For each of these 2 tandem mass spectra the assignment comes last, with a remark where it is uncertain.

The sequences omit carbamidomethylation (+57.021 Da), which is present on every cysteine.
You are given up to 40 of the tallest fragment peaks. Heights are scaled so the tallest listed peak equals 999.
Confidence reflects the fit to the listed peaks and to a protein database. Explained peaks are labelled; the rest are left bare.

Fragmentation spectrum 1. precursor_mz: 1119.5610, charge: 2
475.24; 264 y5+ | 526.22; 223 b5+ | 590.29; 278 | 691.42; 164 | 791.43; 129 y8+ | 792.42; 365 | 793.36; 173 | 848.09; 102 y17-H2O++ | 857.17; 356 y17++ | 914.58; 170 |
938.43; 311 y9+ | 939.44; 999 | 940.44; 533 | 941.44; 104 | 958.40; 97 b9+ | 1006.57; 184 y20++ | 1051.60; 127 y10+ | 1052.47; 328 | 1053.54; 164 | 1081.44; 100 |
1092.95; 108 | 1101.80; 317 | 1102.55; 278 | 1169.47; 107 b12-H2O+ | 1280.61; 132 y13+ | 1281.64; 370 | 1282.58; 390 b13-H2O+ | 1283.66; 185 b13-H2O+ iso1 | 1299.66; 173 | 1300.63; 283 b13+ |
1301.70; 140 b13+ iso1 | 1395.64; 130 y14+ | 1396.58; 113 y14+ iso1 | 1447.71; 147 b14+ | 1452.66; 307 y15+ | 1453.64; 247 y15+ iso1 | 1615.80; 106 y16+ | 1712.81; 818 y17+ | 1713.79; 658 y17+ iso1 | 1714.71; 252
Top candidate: LINANPYGN(deam)GTAIFTTNGATAR
Conf.: likely, 75%
Other candidates: LINANPYGNGTAIFTTN(deam)GATAR (long shot, 10%)

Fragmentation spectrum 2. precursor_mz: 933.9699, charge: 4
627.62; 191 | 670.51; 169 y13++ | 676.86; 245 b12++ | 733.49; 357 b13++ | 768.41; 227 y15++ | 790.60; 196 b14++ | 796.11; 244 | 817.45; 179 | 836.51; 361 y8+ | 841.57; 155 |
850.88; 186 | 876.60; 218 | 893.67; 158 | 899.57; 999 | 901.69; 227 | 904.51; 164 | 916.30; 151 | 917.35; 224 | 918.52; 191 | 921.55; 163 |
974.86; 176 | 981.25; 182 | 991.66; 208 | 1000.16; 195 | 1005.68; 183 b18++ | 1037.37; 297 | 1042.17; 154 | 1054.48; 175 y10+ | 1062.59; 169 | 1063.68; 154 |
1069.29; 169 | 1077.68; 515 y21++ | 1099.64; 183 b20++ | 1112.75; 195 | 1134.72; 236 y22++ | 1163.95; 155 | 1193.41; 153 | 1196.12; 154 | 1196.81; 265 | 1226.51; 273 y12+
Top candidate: ELPDEDKIELAVINPAYVMGPVIN(deam)GSMSTSSEVVK
Conf.: likely, 80%

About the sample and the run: Material from Magallana gigas was analysed. Peptides were generated by digestion with trypsin. Fragments were measured at unit resolution, so match them within 0.5 m/z.